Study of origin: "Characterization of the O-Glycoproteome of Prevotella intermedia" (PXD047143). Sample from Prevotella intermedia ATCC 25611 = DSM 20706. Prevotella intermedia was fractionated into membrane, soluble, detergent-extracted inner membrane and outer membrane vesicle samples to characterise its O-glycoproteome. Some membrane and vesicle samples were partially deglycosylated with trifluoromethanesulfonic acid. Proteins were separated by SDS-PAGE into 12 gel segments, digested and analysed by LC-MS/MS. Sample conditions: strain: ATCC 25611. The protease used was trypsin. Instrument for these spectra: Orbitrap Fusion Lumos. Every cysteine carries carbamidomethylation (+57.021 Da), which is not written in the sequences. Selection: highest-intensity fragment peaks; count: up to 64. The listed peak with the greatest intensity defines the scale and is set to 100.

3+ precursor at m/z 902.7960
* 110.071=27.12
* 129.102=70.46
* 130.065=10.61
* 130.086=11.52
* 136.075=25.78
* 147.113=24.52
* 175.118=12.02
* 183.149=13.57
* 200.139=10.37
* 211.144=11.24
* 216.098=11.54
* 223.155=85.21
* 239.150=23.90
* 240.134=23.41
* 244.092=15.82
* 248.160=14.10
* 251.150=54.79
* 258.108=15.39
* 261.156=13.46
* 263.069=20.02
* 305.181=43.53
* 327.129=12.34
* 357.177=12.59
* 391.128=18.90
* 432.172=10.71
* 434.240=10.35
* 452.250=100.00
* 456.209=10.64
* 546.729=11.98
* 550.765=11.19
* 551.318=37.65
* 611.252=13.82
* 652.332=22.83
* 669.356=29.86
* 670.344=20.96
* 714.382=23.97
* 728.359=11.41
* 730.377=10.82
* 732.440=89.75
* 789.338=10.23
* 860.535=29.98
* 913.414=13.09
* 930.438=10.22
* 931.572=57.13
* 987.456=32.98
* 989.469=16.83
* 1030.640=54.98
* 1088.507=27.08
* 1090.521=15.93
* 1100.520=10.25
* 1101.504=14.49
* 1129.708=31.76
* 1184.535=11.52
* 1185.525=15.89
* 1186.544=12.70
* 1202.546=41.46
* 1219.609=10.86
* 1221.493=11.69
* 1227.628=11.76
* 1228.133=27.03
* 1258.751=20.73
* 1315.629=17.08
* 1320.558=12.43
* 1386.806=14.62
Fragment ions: 732.440 [y6], 931.572 [y8], 1030.640 [y9], 1129.708 [y10], 860.535 [y7], 1258.751 [y11], 263.069 [b2], 1386.806 [y12], 611.252 [b10^2], 357.177 [internal EVQ], 1320.558 [b11], 175.118 [y1], 546.729 [b9^2], 1221.493 [b10], 789.338 [b13^2]
Sequences that fit: {"M(+15.99)DDKLTENEEVQEVVAKPIFTVR": "99%"}
Molecular formula: C117H192N30O41S | Calculated monoisotopic mass: 2705.3582 Da | Residues the ladder does not order: M1-D2, D3-E9, P18-V22